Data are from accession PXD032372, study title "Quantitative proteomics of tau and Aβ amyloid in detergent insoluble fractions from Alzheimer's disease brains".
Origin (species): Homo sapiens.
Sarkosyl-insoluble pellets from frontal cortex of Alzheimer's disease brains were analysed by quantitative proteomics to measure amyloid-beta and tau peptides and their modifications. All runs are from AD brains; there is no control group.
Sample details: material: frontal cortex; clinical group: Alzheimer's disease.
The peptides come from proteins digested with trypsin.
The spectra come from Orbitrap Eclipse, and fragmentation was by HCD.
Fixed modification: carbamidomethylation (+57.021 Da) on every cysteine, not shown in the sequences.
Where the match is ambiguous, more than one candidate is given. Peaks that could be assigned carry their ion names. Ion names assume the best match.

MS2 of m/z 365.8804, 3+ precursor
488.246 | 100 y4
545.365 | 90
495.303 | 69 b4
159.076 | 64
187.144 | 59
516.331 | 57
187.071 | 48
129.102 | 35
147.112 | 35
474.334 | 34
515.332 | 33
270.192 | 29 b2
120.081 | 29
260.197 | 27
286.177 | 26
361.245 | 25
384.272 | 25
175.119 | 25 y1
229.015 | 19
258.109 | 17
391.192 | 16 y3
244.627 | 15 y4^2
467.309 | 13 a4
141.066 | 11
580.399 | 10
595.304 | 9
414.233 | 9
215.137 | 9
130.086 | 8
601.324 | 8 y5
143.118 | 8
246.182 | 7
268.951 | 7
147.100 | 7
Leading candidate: RLPQLPSER, firm, 99%
Mods: none | Calculated mass: 1094.6196 Da | Precursor error: -0.2 ppm | Explained intensity: 28% | Cleavages seen: 5 of 8 | Organism: Homo sapiens | Measured neutral mass: 1094.619 Da | Residues the ladder does not order: R1-L2, P3-Q4, S7-E8